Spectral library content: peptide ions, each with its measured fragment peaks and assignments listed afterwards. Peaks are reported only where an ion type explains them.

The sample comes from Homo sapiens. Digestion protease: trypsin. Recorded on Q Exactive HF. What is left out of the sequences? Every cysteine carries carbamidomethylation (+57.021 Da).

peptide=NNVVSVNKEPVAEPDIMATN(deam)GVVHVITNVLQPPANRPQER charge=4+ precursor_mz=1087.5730
-----
1) 175.120, 13 [y1]
2) 212.067, 12 [b2-NH3]
3) 213.088, 37 [internal-PD]
4) 229.094, 82 [b2]
5) 268.166, 8 [internal-PVA]
6) 300.167, 9 [a3]
7) 326.172, 33 [internal-EPV]
8) 328.163, 88 [b3]
9) 397.212, 13 [internal-EPVA]
10) 427.231, 23 [b4]
11) 496.253, 14 [b5-H2O]
12) 532.785, 16 [y9^2+]
13) 595.324, 10 [b6-H2O]
14) 657.033, 8 [y17^3+]
15) 657.369, 13 [y17^3+ isotope]
16) 690.862, 11 [b13^2+]
17) 742.085, 15 [y20^3+]
18) 780.429, 12 [y21^3+]
19) 810.437, 9 [y14^2+]
20) 814.116, 13 [y22^3+]
21) 837.790, 10 [y23^3+]
22) 853.447, 10 [b16^2+]
23) 866.980, 23 [y15^2+]
24) 881.474, 12 [y24^3+]
25) 916.515, 19 [y16^2+]
26) 954.493, 16 [b18^2+]
27) 967.495, 9 [y8]
28) 984.506, 51 [b9]
29) 985.049, 28 [y17^2+]
30) 989.851, 35 [y27^3+]
31) 1034.583, 29 [y18^2+]
32) 1047.533, 9 [y9-NH3]
33) 1064.559, 9 [y9]
34) 1112.611, 96 [y20^2+]
35) 1121.914, 10 [y31^3+]
36) 1161.633, 8 [y21-NH3^2+]
37) 1170.122, 82 [y21^2+]
38) 1180.639, 19 [b11]
39) 1220.645, 100 [y22^2+]
40) 1247.672, 11 [y23-NH3^2+]
41) 1251.673, 18 [b12]
42) 1256.165, 85 [y23^2+]
43) 1313.201, 12 [y24-NH3^2+]
44) 1321.684, 72 [y24^2+]
45) 1378.224, 15 [y25^2+]
46) 1380.719, 52 [b13]
47) 1435.731, 10 [y26^2+]
48) 1475.753, 13 [y27-NH3^2+]
49) 1484.261, 65 [y27^2+]
50) 1548.771, 8 [y28^2+]
51) 1682.353, 18 [y31^2+]
-----
Reliability: 95%